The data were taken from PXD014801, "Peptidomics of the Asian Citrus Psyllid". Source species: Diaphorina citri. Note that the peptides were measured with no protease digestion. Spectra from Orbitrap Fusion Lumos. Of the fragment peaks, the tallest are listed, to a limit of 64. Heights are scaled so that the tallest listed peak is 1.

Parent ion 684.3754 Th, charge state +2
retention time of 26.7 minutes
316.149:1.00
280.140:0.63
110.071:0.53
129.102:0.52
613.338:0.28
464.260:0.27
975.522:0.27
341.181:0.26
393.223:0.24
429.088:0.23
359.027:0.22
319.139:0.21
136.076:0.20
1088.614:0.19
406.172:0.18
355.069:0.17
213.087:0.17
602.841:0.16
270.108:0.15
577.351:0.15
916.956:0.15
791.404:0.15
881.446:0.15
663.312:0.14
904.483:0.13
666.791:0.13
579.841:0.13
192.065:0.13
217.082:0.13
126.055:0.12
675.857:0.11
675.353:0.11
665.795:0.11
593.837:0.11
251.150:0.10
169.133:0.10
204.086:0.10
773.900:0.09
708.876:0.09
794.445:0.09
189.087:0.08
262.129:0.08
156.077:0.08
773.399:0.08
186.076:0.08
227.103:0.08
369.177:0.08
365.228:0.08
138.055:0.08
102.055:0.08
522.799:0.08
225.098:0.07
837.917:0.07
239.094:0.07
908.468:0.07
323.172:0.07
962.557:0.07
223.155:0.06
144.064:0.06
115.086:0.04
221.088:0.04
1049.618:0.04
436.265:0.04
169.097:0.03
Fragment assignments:
110.071,Imm-H
115.086,a2
136.076,Imm-Y
223.155,internal HL-CO
225.098,internal SH
251.150,internal HL
262.129,b3-H2O
280.140,b3
319.139,y2
365.228,a4
393.223,b4
406.172,y3
436.265,a5
464.260,b5
577.351,b6
593.837,b12^2
613.338,y11^2
663.312,y6
675.857,prec-NH3^2
773.399,y7-H2O
791.404,y7
904.483,y8
975.522,y9
1049.618,b11
1088.614,y10
Leading candidate: AAHLALKSAVSHY
Match confidence: almost certain, 99%
PTMs: none | Elemental formula: C62H98N18O17 | Precursor error: +0.4 ppm | Share of listed intensity explained: 44% | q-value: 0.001 | Protein's organism: Diaphorina citri